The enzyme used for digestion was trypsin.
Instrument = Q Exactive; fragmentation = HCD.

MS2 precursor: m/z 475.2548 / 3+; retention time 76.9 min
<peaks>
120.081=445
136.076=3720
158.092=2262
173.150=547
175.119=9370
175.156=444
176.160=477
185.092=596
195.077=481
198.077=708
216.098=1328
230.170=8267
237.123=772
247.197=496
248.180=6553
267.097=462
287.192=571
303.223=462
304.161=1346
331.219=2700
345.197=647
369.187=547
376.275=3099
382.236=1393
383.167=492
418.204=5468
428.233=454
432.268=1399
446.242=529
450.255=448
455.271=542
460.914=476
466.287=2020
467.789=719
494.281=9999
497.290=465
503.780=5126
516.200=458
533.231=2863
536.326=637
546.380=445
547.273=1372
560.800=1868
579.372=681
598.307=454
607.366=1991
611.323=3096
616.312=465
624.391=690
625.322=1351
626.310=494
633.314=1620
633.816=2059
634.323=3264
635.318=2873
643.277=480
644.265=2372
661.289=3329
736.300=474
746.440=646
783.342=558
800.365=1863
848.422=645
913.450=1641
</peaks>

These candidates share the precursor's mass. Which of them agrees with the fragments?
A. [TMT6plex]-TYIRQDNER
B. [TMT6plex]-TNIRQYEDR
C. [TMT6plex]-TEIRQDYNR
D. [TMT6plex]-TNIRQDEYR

Choice A ([TMT6plex]-TYIRQDNER).

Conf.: very high, 99%
Identified fragments: 175.119: y1; 304.161: y2; 418.204: y3; 533.231: y4; 661.289: y5; 547.273: y8(2+); 331.219: b1; 494.281: b2; 607.366: b3; 382.236: b4(2+); 503.780: b6(2+); 560.800: b7(2+); 625.322: b8(2+); 158.092: y1-17; 516.200: y4-17; 643.277: y5-18; 644.265: y5-17; 800.365: y6-17; 913.450: y7-17; 746.440: b4-17; 616.312: b8-18(2+); 303.223: a1; 466.287: a2; 579.372: a3; 136.076: imm(Y); 230.170: cleaved tag